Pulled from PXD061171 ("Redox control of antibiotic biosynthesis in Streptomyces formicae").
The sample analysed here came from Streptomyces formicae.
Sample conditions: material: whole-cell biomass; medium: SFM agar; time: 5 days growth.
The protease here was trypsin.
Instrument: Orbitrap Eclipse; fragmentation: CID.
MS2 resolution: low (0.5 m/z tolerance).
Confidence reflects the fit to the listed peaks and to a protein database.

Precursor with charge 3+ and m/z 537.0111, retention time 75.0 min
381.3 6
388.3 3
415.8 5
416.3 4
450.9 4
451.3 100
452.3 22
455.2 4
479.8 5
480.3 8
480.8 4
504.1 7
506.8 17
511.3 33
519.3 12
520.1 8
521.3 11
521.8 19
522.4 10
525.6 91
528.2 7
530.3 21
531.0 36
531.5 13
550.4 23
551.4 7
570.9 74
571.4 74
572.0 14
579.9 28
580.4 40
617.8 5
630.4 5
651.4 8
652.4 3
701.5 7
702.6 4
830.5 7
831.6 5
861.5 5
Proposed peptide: [TMTpro]-LVLAEQTVK[TMTpro] - 99%
Mods: a TMTpro tag on the N-terminus and a TMTpro tag on K9 | Calculated mass: 1608.0107 Da | Mass error: +0.5 ppm | Matched intensity: 43% | Bond coverage: 6 of 8 | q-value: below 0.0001 | Organism: Streptomyces formicae | Measured neutral mass: 1608.011 Da
Annotation: 415.8 (b_5^2), 451.3 (y_1), 452.3 (y_1 isotope), 480.3 (b_6^2), 521.3 (b_7-H2O^2), 530.3 (b_7^2), 550.4 (y_2), 551.4 (y_2 isotope), 570.9 (b_8-H2O^2), 579.9 (b_8^2), 630.4 (b_3), 651.4 (y_3), 652.4 (y_3 isotope), 701.5 (b_4), 830.5 (b_5)